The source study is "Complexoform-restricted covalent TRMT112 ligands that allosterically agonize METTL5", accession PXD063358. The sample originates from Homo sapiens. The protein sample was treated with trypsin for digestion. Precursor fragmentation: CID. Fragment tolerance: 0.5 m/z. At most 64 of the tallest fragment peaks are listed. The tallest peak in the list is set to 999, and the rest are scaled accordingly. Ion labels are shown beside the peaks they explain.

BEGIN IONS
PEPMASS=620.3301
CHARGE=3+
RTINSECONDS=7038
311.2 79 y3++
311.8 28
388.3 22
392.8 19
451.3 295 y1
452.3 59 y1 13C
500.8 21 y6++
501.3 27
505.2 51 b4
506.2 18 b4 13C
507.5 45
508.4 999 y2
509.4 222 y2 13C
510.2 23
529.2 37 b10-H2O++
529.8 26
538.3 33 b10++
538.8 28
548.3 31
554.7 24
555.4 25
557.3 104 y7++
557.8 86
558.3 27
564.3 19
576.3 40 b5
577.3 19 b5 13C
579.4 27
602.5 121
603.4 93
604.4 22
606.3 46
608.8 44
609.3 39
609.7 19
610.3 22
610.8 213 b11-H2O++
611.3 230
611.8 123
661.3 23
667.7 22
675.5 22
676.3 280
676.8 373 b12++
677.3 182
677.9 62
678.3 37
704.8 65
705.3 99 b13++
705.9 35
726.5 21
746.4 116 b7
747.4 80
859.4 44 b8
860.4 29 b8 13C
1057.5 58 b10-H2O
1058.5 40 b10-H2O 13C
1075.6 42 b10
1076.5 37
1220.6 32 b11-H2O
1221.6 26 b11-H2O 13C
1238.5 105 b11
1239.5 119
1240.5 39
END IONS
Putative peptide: DM(ox)LEAGILDTYLGK(tmtpro) [99%]
Chemical formula: C76[13C]7H136N16[15N]2O27S; Precursor error: -1.8 ppm; Intensity explained: 58%; Bond coverage: 8 of 13; From protein: T-complex protein 1 subunit theta (CCT8, P50990); Location: 491-504; Protein's organism: Homo sapiens; Precursor neutral mass: 1857.968 Da; Order not fixed by the main ion series: D1-E4, G6-I7, D9-T10